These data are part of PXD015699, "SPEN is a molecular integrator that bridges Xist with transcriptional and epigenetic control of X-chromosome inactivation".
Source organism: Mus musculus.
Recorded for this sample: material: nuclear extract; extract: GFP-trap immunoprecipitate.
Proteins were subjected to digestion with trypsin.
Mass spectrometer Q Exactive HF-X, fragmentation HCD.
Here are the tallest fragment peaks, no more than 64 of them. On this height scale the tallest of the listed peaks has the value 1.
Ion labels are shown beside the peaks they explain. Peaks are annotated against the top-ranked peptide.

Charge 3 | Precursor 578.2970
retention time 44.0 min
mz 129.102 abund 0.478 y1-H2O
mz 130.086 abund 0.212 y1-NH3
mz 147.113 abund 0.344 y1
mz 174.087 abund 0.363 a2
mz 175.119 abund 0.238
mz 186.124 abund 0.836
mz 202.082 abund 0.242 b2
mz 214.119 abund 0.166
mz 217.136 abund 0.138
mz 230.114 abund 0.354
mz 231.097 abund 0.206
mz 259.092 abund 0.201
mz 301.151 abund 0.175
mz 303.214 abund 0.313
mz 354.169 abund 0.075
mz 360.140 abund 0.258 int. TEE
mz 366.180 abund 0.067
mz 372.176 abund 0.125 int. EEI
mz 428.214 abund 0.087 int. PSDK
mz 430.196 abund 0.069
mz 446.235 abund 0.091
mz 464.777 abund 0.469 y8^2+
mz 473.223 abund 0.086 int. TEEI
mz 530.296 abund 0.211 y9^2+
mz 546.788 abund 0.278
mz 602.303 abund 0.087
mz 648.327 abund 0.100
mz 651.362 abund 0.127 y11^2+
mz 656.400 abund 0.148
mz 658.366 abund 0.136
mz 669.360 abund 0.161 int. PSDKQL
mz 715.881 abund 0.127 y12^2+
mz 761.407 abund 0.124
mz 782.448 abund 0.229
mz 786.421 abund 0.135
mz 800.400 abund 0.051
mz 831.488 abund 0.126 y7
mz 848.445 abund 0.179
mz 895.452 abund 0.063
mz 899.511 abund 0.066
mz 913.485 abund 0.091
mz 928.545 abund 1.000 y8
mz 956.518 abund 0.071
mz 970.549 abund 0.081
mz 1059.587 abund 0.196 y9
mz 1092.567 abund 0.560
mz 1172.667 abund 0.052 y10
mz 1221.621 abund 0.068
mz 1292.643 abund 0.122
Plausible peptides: {"NSTEEIMPSDKQLIK": "99%"}
Formula: C73H125N19O27S
Monoisotopic mass: 1731.8713 Da
Bond coverage: 8 of 14
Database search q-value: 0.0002
Taxon: Mus musculus
Precursor neutral mass: 1731.869 Da
Order not fixed by the main ion series: N1-S2, S9-I14